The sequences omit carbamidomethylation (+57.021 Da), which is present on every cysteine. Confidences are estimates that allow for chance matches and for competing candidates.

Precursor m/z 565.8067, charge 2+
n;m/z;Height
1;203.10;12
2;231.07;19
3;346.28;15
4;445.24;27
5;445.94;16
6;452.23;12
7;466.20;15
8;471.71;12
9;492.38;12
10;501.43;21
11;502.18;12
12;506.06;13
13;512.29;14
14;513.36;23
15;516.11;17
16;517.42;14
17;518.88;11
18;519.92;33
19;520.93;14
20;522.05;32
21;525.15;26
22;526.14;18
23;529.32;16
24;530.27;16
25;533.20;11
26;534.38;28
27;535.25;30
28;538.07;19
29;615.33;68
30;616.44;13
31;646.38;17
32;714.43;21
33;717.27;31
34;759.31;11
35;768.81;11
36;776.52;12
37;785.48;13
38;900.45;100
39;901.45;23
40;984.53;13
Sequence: TEDAVNQLLK
Match confidence: very high, 99%
Modified residues: none
Molecular formula: C48H83N13O18
Calculated mass: 1129.5979 Da
Mass error: +0.8 ppm
Cleavages seen: 6 of 9
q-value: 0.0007
Source protein: Fatty acid synthase (FASN2, M9PB21)
Residues: 454-463
Protein's organism: Drosophila melanogaster
Residues the ladder does not order: T1-E2, Q7-L9
Identified fragments:
501.43 y4+
615.33 y5+
714.43 y6+
785.48 y7+
900.45 y8+
231.07 b2+
516.11 b5+
984.53 b9+
203.10 a2+
616.44 y5+ iso1
901.45 y8+ iso1

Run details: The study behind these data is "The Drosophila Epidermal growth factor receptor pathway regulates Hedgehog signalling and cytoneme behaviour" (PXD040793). The sample is from Drosophila melanogaster. Sample details: material: whole larvae; genotype: act-Gal4, Gal80ts > UAS-Ihog-RFP; treatment: RFP-Trap pull-down of Ihog-RFP; time: 18 h transgene expression; extract: RFP-Trap immunoprecipitate. The digesting enzyme was trypsin. Mass spectrometer LTQ Orbitrap Velos, fragmentation CID. Fragment tolerance: 0.5 m/z.